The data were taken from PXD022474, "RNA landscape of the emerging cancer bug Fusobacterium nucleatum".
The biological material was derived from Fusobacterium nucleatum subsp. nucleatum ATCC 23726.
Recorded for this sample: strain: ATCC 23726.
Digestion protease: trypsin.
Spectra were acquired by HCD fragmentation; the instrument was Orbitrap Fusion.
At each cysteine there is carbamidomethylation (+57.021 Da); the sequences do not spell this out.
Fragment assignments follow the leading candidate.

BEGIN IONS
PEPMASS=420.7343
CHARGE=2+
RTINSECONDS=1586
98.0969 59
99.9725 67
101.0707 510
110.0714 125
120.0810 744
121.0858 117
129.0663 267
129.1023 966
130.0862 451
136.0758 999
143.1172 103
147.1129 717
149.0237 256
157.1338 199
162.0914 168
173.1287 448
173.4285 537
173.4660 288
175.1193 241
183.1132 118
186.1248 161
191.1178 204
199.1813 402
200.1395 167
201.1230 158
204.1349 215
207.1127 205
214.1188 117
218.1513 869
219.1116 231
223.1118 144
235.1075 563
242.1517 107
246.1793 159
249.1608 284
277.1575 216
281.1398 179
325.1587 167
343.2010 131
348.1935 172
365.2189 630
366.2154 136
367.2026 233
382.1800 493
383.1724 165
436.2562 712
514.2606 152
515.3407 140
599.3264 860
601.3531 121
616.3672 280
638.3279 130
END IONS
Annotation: y1+ at 147.1129, y2+ at 218.1513, y3+ at 365.2189, y4+ at 436.2562, y5+ at 599.3264, b2+ at 129.0663, b3+ at 242.1517, y1-H2O+ at 129.1023, y1-NH3+ at 130.0862, y2-H2O+ at 200.1395, y2-NH3+ at 201.1230, y3-NH3+ at 348.1935, a2+ at 101.0707, AF-CO internal at 191.1178, YA-CO internal at 207.1127, AF internal at 219.1116, YA internal at 235.1075, IY-CO internal at 249.1608, IY internal at 277.1575, YAF internal at 382.1800, imm. F at 120.0810, imm. Y at 136.0758, imm. F isotope at 121.0858
Best candidate: GAIYAFAK (high)
PTMs: none
Backbone bonds with an ion: 6 of 7
Neutral mass: 839.454 Da